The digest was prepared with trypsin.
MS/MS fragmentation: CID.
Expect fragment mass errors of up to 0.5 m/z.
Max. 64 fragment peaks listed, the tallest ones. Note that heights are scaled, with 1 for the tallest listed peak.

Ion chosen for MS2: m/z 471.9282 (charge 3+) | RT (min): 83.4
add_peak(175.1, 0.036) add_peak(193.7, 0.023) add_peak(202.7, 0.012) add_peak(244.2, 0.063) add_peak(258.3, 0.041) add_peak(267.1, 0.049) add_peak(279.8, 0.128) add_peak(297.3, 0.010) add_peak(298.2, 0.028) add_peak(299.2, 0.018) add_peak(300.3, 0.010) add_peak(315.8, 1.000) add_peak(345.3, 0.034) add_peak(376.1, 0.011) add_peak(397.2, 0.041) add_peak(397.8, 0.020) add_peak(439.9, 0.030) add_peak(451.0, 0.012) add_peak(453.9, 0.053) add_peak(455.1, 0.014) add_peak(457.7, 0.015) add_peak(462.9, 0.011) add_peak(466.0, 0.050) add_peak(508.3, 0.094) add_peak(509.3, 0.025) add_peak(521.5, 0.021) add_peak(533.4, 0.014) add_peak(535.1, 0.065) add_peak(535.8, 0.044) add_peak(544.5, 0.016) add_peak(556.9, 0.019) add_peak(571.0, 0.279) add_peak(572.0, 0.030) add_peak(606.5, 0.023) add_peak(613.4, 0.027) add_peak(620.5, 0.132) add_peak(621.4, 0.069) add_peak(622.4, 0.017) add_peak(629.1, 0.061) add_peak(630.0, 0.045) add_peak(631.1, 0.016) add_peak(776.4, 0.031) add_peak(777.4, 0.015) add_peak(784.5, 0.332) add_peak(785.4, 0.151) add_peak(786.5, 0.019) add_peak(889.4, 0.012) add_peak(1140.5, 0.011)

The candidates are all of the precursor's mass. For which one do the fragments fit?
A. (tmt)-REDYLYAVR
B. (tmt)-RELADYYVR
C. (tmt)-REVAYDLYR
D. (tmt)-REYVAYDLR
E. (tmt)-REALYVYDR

A = (tmt)-REDYLYAVR.

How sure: 99%
Labelled peaks: y1 at 175.1 | b1(2+) at 193.7 | b2(2+) at 258.3 | b3(2+) at 315.8 | y3 at 345.3 | b4(2+) at 397.2 | b5(2+) at 453.9 | precursor-H2O(3+) at 466.0 | y4 at 508.3 | y4 M+1 at 509.3 | b7(2+) at 571.0 | b3-NH3 at 613.4 | b8(2+) at 620.5 | b4-NH3 at 776.4 | b4-NH3 M+1 at 777.4 | y6 at 784.5 | y6 M+1 at 785.4